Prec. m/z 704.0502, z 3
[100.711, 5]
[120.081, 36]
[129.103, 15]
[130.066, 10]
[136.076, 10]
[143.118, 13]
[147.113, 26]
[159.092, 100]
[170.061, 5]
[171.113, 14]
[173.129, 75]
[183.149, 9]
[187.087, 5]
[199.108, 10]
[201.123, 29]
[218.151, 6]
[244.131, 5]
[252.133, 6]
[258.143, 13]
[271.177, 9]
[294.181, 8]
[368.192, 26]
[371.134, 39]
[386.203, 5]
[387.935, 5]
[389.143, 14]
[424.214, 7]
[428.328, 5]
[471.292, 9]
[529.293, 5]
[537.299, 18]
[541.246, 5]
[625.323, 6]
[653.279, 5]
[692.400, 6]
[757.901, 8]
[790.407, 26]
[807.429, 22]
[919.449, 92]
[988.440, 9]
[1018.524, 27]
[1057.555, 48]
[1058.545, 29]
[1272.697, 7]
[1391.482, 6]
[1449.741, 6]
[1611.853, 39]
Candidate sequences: {"SLGAGIPTAATLPHMIVDAFK": "very likely, 90%"}
Elemental formula: C96H156N24O27S | Precursor mass error: -0.2 ppm | Intensity explained: 38% | Specificity: one end was not made by the enzyme | Order taken from the database: S1-L2, A4-G5, T8-L12, P13-M15, I16-A19
Fragment annotation: 173.129 (a2), 1057.555 (y9), 1611.853 (y15), 120.081 (Imm-F), 201.123 (b2), 368.192 (b5-H2O), 147.113 (y1), 129.103 (y1-H2O), 258.143 (b3), 757.901 (y14 2+), 294.181 (y2), 692.400 (y6), 244.131 (int TAA), 386.203 (b5)

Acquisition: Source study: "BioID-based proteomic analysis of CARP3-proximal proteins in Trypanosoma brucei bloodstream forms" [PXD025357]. Derived from Trypanosoma brucei. The sample: material: cells; time: bloodstream form. The sample was digested using trypsin. Spectra from Q Exactive. The peak lists were processed by MaxQuant, which moves fragments of known charge to their 1+ m/z.